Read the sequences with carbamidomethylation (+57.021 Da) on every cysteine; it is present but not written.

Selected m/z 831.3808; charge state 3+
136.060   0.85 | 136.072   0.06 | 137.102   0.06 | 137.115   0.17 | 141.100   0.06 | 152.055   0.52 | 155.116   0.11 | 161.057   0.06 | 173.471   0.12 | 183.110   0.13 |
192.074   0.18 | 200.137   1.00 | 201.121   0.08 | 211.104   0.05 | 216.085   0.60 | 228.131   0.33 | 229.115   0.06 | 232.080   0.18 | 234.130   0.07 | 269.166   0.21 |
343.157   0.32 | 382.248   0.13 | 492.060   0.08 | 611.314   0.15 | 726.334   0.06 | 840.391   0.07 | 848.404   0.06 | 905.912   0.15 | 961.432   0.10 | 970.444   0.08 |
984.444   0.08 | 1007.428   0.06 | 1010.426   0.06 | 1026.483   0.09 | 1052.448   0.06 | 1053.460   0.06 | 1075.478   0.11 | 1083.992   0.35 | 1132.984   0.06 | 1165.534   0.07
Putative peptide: NIDLQDQEK(+8.01)HLS(+79.97)QEDNDLNK(+8.01)
Reliability: almost certain, 99%
Other candidates: n/a
Mods: a heavy SILAC label on K9, phosphorylation on S12 and a heavy SILAC label on K20 | Chemical formula: C86[13C]12H159N26[15N]4O43P | Monoisotopic mass: 2491.1199 Da | Matched intensity: 51% | Bonds covered: 6 of 19 | Source protein: Coiled-coil domain-containing protein 82 (CCDC82, Q8N4S0) | Neutral mass: 2491.121 Da
Interpreted peaks: 137.115 = y1-H2O | 200.137 = a2 | 201.121 = internal ID-CO | 211.104 = b2-NH3 | 228.131 = b2 | 229.115 = internal ID | 269.166 = y2 | 343.157 = b3 | 382.248 = y3 | 611.314 = y5 | 726.334 = y6 | 848.404 = y14-H3PO4^2 | 905.912 = y15-H3PO4^2 | 1010.426 = y16-NH3^2 | 1026.483 = y17-H3PO4^2 | 1052.448 = y9-H3PO4 | 1053.460 = y9-H3PO4 M+1 | 1075.478 = y17^2 | 1083.992 = y18-H3PO4^2 | 1132.984 = y18^2 | 1165.534 = y10-H3PO4

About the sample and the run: Material from Homo sapiens was analysed. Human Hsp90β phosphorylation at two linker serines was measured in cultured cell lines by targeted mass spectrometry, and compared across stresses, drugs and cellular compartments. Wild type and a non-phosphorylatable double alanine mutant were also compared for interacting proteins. Analysis was carried out on Orbitrap Fusion.